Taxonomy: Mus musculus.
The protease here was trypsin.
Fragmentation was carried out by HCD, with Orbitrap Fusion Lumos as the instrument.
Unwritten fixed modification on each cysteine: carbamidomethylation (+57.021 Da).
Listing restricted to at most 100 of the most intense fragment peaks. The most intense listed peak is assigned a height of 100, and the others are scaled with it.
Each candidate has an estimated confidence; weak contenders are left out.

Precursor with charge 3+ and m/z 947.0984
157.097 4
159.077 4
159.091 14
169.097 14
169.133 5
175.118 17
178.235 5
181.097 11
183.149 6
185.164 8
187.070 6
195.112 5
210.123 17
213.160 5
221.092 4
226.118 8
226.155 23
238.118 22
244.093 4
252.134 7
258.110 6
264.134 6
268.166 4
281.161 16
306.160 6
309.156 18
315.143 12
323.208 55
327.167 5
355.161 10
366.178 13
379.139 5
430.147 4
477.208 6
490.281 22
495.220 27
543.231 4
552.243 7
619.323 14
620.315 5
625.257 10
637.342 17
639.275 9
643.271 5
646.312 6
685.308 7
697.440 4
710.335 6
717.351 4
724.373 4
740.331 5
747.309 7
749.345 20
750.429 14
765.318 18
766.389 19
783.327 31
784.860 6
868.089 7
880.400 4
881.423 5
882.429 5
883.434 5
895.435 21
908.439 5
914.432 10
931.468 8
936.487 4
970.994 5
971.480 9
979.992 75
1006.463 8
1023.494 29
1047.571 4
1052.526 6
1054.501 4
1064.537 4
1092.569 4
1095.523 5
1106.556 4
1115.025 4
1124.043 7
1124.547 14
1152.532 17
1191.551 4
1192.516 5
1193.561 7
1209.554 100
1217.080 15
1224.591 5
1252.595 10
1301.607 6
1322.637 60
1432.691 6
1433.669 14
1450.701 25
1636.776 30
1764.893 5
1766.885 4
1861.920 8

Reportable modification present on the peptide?
Yes. The peptide carries the following: phosphorylation on T2.

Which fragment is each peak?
{"159.077": "GE-CO internal", "159.091": "W immonium", "169.097": "PA internal", "175.118": "y1", "187.070": "GE internal", "195.112": "PP internal", "210.123": "y3++", "226.118": "PAG internal", "226.155": "PK internal", "238.118": "b3-H3PO4", "244.093": "GEG internal", "258.110": "EQ internal", "306.160": "y2", "309.156": "b4-H3PO4", "315.143": "WQ internal", "323.208": "PPK internal", "355.161": "PAGE internal", "366.178": "b5-H3PO4", "490.281": "y4", "495.220": "b6-H3PO4", "552.243": "b7-H3PO4", "619.323": "y5", "637.342": "PPKWQ internal", "639.275": "b8-H3PO4", "646.312": "b14-H3PO4++", "710.335": "b15-H3PO4++", "750.429": "PPKWQI internal", "766.389": "y6", "783.327": "b10-H3PO4", "895.435": "y7", "914.432": "precursor-H3PO4+++", "931.468": "y15++", "970.994": "y16-H2O++", "971.480": "y16-NH3++", "979.992": "y16++", "1006.463": "y8-NH3", "1023.494": "y8", "1095.523": "y19++", "1115.025": "y20-H2O++", "1124.043": "y20++", "1124.547": "y20++ isotope", "1152.532": "y9", "1191.551": "y10-H2O", "1192.516": "y10-NH3", "1209.554": "y10", "1217.080": "y22++", "1252.595": "y23++", "1322.637": "y11", "1432.691": "y12-H2O", "1433.669": "y12-NH3", "1450.701": "y12", "1636.776": "y13", "1764.893": "y14", "1861.920": "y15"}

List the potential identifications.
GT[Phospho]PAGEGSGSPPKWQIGEQEFEALMR
Estimated probability: 0.98
Alternatives: none close